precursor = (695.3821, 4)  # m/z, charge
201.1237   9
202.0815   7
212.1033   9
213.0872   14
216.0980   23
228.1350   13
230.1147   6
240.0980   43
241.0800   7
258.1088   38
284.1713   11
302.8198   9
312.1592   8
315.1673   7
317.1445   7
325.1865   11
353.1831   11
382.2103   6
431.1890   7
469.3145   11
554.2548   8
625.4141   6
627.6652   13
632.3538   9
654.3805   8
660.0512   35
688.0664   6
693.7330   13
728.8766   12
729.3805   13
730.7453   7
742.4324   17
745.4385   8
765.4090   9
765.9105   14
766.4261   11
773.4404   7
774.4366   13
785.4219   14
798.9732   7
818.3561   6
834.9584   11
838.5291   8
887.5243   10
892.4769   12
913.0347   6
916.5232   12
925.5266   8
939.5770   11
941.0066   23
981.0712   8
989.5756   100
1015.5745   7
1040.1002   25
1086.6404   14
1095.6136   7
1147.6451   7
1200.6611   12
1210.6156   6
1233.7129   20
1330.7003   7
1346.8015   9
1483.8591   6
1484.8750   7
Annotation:
* 469.3145 = y4
* 625.4141 = y5
* 838.5291 = y7
* 939.5770 = y8
* 1086.6404 = y9
* 1233.7129 = y10
* 1346.8015 = y11
* 1483.8591 = y12
* 742.4324 = y12²⁺
* 798.9732 = y13²⁺
* 989.5756 = y17²⁺
* 660.0512 = y17³⁺
* 1040.1002 = y18²⁺
* 693.7330 = y18³⁺
* 1147.6451 = y20²⁺
* 258.1088 = b2
* 981.0712 = y17-NH3²⁺
* 1095.6136 = y19-NH3²⁺
* 240.0980 = b2-H2O
* 241.0800 = b2-NH3
* 353.1831 = b3-H2O
* 554.2548 = b5-H2O
* 230.1147 = a2
* 202.0815 = internal-NS
* 216.0980 = internal-SQ
* 228.1350 = internal-IN
* 315.1673 = internal-INS
* 317.1445 = internal-SQT
* 382.2103 = internal-PGNL
* 431.1890 = internal-NSQT
* 632.3538 = internal-PGNLLH
* 1484.8750 = y12 13C
Candidates, best first:
1) EQINSQTPGNLLHLFFTNVRPPKK, high
Modifications: none; Chemical formula: C126H200N36O35; Error: +0.6 ppm; Explained intensity: 61%; Cleavages seen: 13 of 23; Source protein: HECT domain E3 ubiquitin protein ligase 4 (Hectd4, E9Q2E4); Residues: 3707-3730; Organism: Mus musculus

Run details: In terms of species, the sample is from Mus musculus. Conditions of this sample: strain: NRAS-mutated mouse melanoma cells; material: cultured melanoma cells; medium: HAM F-12 with 10% fetal bovine serum; extract: anti-ARAF immunoprecipitation, on-bead tryptic digest. Digestion protease: trypsin. Instrument: Q Exactive HF-X (fragmentation by HCD).